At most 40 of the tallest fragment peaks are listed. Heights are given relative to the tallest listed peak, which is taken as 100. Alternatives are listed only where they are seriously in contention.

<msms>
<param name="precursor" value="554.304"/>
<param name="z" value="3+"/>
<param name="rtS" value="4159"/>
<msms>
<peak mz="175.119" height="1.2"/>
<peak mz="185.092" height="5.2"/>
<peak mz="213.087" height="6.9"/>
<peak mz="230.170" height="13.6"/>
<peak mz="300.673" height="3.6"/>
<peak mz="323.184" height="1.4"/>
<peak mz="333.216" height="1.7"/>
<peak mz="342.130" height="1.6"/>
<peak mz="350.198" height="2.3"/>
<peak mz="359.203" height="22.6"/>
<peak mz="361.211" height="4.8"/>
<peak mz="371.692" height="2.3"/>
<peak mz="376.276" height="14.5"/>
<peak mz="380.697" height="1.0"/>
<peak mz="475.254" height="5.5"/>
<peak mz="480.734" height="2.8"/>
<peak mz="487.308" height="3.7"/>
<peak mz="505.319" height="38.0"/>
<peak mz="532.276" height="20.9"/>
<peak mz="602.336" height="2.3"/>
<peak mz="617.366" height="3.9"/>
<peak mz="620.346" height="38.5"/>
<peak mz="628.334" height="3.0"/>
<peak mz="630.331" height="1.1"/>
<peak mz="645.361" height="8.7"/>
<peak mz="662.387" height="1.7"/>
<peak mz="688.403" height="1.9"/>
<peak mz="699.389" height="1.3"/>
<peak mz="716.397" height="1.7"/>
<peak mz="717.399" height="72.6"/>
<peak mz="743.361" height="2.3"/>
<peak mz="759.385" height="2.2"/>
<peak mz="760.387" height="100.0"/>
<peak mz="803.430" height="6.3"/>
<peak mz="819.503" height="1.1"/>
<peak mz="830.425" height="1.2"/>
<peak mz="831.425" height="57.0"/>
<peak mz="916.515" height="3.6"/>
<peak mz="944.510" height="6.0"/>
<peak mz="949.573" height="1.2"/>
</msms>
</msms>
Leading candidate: [+229.1629]-MNGLDAIPDEK[+229.1629], secure, 99%
Modified residues: a TMT 6/10/11-plex tag on the N-terminus and a TMT 6/10/11-plex tag on K11
Molecular formula: C66[13C]8H123N15[15N]2O23S
Share of listed intensity explained: 95%
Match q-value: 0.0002
Residues the ladder does not order: none
Annotated peaks: 376.276 y1 +K[+229.1629], 505.319 y2 +E, 620.346 y3 +D, 717.399 y4 +P, 359.203 y4^2+, 361.211 b1 +[+229.1629]-M, 475.254 b2 +N, 532.276 b3 +G, 645.361 b4 +L, 760.387 b5 +D, 831.425 b6 +A, 944.510 b7 +I, 487.308 y2-H2O, 602.336 y3-H2O, 699.389 y4-H2O, 350.198 y4-H2O^2+, 628.334 b4-NH3, 743.361 b5-NH3, 333.216 a1, 617.366 a4, 803.430 a6, 916.515 a7, 185.092 int. PD-CO, 213.087 int. PD, 342.130 int. PDE, 230.170 cleaved tag

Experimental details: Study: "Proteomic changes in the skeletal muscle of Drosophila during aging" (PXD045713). Sample source (organism): Drosophila melanogaster. The digesting enzyme was trypsin. The fragmentation method was HCD, and the measurements were made on Orbitrap Fusion.